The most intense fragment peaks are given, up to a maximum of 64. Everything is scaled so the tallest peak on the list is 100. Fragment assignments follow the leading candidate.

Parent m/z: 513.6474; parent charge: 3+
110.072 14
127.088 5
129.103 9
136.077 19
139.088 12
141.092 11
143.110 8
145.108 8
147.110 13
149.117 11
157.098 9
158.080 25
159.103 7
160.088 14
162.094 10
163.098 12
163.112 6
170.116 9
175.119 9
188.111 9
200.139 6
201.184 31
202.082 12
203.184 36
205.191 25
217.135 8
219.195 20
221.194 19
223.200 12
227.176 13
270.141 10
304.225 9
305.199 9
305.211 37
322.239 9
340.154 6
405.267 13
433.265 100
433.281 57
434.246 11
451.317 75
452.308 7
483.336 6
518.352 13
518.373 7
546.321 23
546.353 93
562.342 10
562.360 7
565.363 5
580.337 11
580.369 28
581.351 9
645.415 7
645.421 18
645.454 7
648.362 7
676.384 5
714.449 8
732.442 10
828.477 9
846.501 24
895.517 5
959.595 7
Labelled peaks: b1 (433.265); b2 (546.353); y1 (451.317); intact tag (305.211); y2 (580.369); b5 (846.501); b3 (645.421); a2 (518.352); y2-H2O (562.342); b4 (732.442); b5-H2O (828.477); b4-H2O (714.449); b6 (959.595)
ID: (+304.21)-QLVSNLEK(+304.21)
Assignment confidence: almost certain, 99%
Modified residues: an iTRAQ 8-plex tag on the N-terminus and an iTRAQ 8-plex tag on K8
Elemental formula: C54[13C]14H119N17[15N]2O20
Theoretical neutral mass: 1537.9289 Da
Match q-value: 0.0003
From protein: Myosin heavy chain 11 (MYH11, A0ABI7XLU1)
Position in protein: 1448-1455
Species: Felis catus
Order not shown by the fragments: none

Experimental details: The biological material was derived from Felis catus. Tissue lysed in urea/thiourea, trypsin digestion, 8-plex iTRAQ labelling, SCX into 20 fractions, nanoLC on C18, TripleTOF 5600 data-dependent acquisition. Conditions of this sample: time: 7 days post-infection. The peptides come from proteins digested with trypsin. MS instrument: TripleTOF 5600.